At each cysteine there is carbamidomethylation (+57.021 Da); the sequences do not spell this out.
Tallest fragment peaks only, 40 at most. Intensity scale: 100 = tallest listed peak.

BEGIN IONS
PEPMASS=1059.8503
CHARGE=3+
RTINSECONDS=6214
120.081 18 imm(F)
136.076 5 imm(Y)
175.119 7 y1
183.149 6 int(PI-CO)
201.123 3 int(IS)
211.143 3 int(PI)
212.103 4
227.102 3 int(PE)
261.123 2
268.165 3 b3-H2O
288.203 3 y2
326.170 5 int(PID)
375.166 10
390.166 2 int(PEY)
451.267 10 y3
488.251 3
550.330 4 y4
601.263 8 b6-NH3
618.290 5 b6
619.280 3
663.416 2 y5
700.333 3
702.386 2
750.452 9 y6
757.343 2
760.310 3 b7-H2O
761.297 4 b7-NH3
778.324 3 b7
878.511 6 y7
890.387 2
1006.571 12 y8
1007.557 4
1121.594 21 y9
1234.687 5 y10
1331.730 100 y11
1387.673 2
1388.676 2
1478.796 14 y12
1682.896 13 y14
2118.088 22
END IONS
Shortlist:
1) ATISNMCPEYGATVGFFPIDQQSLVYLR	confident, 99%
PTMs: only the fixed ones
Error: -0.6 ppm
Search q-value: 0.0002
Species: Apis mellifera
Measured neutral mass: 3176.529 Da

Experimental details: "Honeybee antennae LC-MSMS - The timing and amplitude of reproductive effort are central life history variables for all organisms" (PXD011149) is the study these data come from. Sample from Apis mellifera. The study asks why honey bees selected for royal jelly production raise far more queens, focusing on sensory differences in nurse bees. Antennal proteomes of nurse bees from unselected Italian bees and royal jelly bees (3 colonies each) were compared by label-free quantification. Protein digestion was performed with trypsin. MS/MS acquired on Q Exactive.